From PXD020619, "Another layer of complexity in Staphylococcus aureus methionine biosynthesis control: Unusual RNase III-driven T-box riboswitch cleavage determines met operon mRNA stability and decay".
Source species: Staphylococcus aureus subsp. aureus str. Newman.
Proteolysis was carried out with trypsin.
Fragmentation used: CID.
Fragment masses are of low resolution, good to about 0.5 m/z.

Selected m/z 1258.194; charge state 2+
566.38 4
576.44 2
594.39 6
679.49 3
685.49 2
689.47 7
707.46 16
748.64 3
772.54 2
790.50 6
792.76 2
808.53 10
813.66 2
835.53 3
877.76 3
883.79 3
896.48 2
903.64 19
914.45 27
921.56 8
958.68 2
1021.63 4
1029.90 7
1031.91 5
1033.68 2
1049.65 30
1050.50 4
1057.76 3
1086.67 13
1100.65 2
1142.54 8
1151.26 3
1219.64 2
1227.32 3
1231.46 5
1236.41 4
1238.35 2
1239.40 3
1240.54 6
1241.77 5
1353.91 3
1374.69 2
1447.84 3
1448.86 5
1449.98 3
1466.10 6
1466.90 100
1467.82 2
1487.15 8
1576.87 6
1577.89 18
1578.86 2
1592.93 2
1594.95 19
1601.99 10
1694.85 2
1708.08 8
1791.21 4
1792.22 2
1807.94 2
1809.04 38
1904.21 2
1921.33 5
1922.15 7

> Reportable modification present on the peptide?
Yep: a heavy SILAC label on R22.

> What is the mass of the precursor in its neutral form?
With 1.00728 as the proton mass, (m/z − 1.00728) × 2 = 2514.373 Da.

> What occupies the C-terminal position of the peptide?
R, arginine.

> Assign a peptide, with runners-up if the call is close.
TIELHITLQPQVLDTQGQTLTR[Label:13C(6)15N(4)]
Est. probability: 99%
Close rivals: none

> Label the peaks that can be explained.
685.49 = y6, 813.66 = y7, 914.45 = y8, 1466.90 = y13, 1594.95 = y14, 1708.08 = y15, 1809.04 = y16, 1922.15 = y17, 1086.67 = y19++, 1151.26 = y20++, 594.39 = b5, 707.46 = b6, 808.53 = b7, 921.56 = b8, 1049.65 = b9, 1601.99 = b14, 1448.86 = y13-H2O, 1576.87 = y14-H2O, 1577.89 = y14-NH3, 1904.21 = y17-H2O, 576.44 = b5-H2O, 689.47 = b6-H2O, 790.50 = b7-H2O, 903.64 = b8-H2O, 566.38 = a5, 679.49 = a6, 1021.63 = a9, 1050.50 = b9 13C, 1449.98 = y13-H2O 13C, 1467.82 = y13 13C, 1578.86 = y14-NH3 13C

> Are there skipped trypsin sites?
No.

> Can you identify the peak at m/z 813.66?
That's y7 at m/z 813.66, in other words the last 7 residues (QGQTLTR), charge 1+.